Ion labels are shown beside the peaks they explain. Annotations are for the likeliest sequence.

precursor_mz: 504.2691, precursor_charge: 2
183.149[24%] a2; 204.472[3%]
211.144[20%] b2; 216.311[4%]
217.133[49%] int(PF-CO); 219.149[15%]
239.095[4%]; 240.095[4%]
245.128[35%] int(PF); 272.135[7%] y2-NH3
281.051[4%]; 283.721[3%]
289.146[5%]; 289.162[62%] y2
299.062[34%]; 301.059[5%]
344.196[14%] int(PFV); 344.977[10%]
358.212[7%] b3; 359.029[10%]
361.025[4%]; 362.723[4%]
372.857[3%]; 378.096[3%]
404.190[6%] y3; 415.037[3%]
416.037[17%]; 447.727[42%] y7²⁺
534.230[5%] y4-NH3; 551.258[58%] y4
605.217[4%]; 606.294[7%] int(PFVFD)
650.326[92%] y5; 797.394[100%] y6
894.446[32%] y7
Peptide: LPFVFDNR
Confidence in the match: 0.99
Mods: none
Molecular formula: C48H70N12O12
Calculated monoisotopic mass: 1006.5236 Da
Bond coverage: 6 of 7
Protein match: arsenite-transporting ATPase (CT0116, Q8KG52)
Position in protein: 336-343
Observed mass: 1006.524 Da
Order not fixed by the main ion series: N7-R8

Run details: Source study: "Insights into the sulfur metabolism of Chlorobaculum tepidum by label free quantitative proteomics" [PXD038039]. Material from Chlorobaculum tepidum TLS was analysed. Sample details: material: extracellular sulfur globules; time: 20 hours post incubation. Digestion: trypsin. For these spectra the fragmentation method was HCD.